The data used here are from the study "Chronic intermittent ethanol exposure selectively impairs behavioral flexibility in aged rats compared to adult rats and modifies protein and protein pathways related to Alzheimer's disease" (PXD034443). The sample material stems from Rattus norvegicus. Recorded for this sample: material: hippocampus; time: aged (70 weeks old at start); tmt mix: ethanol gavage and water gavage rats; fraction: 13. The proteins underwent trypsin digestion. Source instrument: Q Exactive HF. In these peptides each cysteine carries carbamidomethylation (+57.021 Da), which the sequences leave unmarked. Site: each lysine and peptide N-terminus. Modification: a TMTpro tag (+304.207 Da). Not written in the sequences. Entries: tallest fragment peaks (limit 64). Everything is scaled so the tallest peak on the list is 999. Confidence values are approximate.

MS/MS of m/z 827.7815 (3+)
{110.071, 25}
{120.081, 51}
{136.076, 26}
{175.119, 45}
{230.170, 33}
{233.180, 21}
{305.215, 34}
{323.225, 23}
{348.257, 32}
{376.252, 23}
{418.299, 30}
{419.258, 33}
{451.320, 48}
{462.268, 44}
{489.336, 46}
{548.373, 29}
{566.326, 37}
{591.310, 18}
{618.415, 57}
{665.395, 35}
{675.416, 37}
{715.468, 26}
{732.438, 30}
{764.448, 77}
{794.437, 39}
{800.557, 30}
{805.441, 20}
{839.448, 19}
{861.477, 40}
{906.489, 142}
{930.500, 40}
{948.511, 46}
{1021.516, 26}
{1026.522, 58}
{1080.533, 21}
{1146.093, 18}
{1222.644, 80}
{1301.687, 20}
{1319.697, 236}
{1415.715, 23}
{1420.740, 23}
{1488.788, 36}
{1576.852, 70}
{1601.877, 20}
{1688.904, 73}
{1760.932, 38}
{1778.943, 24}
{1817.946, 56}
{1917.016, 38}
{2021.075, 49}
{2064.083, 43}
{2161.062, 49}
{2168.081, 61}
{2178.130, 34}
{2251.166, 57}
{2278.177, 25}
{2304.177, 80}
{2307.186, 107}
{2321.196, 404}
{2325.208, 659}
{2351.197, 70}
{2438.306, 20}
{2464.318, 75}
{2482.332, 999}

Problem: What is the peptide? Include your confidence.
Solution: AIWGESLTPPVSTSFTTGGLR
Probability correct: 0.99

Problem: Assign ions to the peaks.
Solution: 1319.697 [y13], 1222.644 [y12], 1026.522 [y10], 120.081 [Imm-F], 948.511 [b6], 489.336 [b2], 175.119 [y1], 930.500 [b6-H2O], 861.477 [b5], 675.416 [b3], 305.215 [tag ion], 348.257 [a1], 732.438 [b4], 1420.740 [y14], 376.252 [b1], 1301.687 [y13-H2O]